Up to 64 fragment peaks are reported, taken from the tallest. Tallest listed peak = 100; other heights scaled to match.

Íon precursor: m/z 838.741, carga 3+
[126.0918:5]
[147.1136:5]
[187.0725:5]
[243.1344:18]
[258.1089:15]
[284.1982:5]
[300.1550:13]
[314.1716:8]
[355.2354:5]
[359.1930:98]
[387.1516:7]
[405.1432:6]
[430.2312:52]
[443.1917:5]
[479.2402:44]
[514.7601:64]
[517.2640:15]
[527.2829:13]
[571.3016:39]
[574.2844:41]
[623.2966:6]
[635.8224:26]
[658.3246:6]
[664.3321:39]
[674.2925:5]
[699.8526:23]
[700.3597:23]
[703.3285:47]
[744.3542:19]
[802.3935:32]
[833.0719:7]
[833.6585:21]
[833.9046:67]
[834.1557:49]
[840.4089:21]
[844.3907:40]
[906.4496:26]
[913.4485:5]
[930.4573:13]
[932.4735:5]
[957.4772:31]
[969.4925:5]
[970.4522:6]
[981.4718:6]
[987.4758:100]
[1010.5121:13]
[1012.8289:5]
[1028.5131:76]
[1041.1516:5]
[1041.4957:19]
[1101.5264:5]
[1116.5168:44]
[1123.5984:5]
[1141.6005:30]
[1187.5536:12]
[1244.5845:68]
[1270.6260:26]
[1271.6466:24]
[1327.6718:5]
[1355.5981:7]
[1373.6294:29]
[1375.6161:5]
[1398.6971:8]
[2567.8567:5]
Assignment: (+42.01)-KLAGDMGELALEGAEGQVEGSAPDK 99%
Elemental formula: C105H172N28O41S | Calculated monoisotopic mass: 2513.1955 Da | Explained intensity: 77% | Backbone bonds with an ion: 20 of 24 | Taxon: Homo sapiens | Observed mass: 2513.201 Da | Order not shown by the fragments: K1-L2, G4-D5, G7-E8, P23-D24
Fragment matches: y1 = 147.1136, int GE = 187.0725, int EL = 243.1344, int EGA = 258.1089, b2 = 284.1982, int GEL = 300.1550, int ELA = 314.1716, b3 = 355.2354, y3 = 359.1930, int EGAE = 387.1516, y4 = 430.2312, b9^2 = 479.2402, b10^2 = 514.7601, y5 = 517.2640, b5 = 527.2829, b11^2 = 571.3016, y6 = 574.2844, b12^2 = 635.8224, b6 = 658.3246, b13^2 = 664.3321, b14^2 = 699.8526, b14^2 13C = 700.3597, y7 = 703.3285, y8 = 802.3935, p-NH3^3 = 833.0719, b8 = 844.3907, b18^2 = 906.4496, y9 = 930.4573, b9 = 957.4772, y10-NH3 = 970.4522, y10 = 987.4758, b10 = 1028.5131, y11 = 1116.5168, b11 = 1141.6005, y12 = 1187.5536, y13 = 1244.5845, b13 = 1327.6718, y14 = 1373.6294, b14 = 1398.6971

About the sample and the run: The material is from Homo sapiens. The peptides result from digestion with trypsin. The experiment used HCD for fragmentation.